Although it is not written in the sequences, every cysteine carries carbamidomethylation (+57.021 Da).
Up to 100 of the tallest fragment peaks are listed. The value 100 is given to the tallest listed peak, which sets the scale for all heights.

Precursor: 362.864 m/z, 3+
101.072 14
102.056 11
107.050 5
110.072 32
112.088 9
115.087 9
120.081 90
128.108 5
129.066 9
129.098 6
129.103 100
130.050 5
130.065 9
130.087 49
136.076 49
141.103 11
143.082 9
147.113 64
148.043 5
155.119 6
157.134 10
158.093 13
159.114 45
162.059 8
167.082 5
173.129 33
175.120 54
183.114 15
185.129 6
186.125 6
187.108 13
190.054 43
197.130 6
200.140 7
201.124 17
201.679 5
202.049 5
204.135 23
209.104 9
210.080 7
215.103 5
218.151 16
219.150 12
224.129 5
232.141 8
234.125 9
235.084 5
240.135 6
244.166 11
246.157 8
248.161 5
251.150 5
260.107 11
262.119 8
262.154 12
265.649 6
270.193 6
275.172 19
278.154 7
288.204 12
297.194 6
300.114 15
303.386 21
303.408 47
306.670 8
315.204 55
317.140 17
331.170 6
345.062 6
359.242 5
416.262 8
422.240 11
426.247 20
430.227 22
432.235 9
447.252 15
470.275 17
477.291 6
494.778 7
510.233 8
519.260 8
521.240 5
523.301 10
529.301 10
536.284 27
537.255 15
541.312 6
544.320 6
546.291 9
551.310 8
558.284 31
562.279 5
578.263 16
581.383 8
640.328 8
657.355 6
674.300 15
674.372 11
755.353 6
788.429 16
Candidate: CRLQVDPAK
How sure: 0.99
Formula: C45H79N15O14S
Share of listed intensity explained: 29%
Source protein: Phosphate carrier protein, mitochondrial (Mpcp1, Q7JUS9)
Location: 101-109
Protein's organism: Drosophila melanogaster
Fragment matches:
- 147.113: y1
- 218.151: y2
- 315.204: y3
- 529.301: y5
- 317.140: b2
- 430.227: b3
- 558.284: b4
- 657.355: b5
- 129.103: y1-H2O
- 130.087: y1-NH3
- 200.140: y2-H2O
- 201.124: y2-NH3
- 297.194: y3-H2O
- 300.114: b2-NH3
- 640.328: b5-NH3
- 755.353: b6-NH3
- 101.072: Imm-Q
- 112.088: Imm-R-NH3

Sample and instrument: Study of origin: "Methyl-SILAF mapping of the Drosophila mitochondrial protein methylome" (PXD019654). Sampled organism(s): Drosophila melanogaster. Cleavage enzyme: trypsin. Fragmented by HCD.